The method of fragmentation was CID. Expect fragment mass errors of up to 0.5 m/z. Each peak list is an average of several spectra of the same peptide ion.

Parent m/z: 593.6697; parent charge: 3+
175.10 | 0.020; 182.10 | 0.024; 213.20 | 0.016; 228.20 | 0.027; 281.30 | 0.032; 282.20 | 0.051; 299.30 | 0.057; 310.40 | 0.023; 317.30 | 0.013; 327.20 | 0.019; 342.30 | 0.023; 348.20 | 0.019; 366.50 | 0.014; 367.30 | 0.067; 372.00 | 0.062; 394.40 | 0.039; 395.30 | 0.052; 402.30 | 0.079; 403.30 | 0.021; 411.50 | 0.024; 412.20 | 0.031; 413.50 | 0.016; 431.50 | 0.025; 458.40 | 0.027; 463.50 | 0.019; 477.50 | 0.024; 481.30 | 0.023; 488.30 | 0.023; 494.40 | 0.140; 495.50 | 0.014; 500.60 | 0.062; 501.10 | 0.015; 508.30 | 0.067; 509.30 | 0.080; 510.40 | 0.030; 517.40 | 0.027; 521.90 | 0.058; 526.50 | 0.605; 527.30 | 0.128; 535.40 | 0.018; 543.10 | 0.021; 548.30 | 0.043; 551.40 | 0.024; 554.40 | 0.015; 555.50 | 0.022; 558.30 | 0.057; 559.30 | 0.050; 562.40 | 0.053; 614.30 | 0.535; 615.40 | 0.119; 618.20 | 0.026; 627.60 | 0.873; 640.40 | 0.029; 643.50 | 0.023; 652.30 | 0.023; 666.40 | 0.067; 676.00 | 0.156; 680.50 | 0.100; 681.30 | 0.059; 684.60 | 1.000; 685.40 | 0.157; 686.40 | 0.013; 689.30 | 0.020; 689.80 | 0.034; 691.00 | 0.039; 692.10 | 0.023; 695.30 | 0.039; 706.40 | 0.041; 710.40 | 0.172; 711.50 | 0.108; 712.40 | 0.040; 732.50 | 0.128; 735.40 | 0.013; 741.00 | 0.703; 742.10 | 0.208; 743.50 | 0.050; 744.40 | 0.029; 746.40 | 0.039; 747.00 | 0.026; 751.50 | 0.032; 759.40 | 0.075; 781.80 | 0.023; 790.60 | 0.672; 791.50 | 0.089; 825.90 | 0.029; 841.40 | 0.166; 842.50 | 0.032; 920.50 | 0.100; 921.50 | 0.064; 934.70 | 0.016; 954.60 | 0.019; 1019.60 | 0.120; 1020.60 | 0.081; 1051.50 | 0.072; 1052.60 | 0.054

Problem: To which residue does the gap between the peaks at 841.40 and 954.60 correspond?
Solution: The difference is 113.20, which corresponds to leucine or isoleucine (L/I), residue mass 113.08.

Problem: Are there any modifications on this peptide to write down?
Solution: No, none.

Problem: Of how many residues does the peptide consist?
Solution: Residues: 16.

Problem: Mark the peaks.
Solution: 175.10 -> y1 +R; 402.30 -> y3 +QV; 614.30 -> y5 +PD; 841.40 -> y7 +VK; 954.60 -> y8 +L; 1051.50 -> y9 +P; 526.50 -> y9²⁺; 627.60 -> y11²⁺ +AM; 684.60 -> y12²⁺ +N; 741.00 -> y13²⁺ +L; 494.40 -> y13³⁺; 790.60 -> y14²⁺ +V; 825.90 -> y15²⁺ +A; 412.20 -> b4; 710.40 -> b7-H2O; 920.50 -> b9-H2O; 1019.60 -> b10-H2O; 680.50 -> b13-H2O²⁺; 403.30 -> y3 13C; 615.40 -> y5 13C; 842.50 -> y7 13C; 921.50 -> b9-H2O 13C; 1020.60 -> b10-H2O 13C; 1052.60 -> y9 13C

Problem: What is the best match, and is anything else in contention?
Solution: QAVLNAMPLVKPDQVR
How sure: 0.99

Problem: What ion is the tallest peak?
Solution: At m/z 684.60 the ion is y12²⁺, which denotes the last 12 residues (NAMPLVKPDQVR), charge 2+.

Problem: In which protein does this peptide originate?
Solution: Glutathione transport system permease protein GsiD (gsiD, P75799), residues 9 to 24.